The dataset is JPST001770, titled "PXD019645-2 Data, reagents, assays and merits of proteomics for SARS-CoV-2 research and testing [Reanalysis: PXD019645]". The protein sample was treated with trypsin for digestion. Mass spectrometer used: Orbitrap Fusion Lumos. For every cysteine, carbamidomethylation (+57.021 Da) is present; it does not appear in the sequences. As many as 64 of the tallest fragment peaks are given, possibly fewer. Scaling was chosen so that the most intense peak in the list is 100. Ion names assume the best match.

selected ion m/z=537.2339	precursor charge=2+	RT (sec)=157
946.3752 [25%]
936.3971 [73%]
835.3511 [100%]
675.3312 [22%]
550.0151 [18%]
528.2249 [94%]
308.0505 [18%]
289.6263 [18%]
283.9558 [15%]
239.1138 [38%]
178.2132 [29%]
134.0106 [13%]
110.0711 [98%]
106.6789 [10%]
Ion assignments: H immonium = 110.0711; b_2 = 239.1138; precursor-H2O²⁺ = 528.2249; y_6 = 675.3312; y_7 = 835.3511; y_8 = 936.3971
Interpretation: HTCVCPSGR
Reliability: 90%
Modified residues: only the fixed ones | Monoisotopic mass: 1072.4542 Da | Mass error: -0.9 ppm | Intensity explained: 74% | Bond coverage: 3 of 8 | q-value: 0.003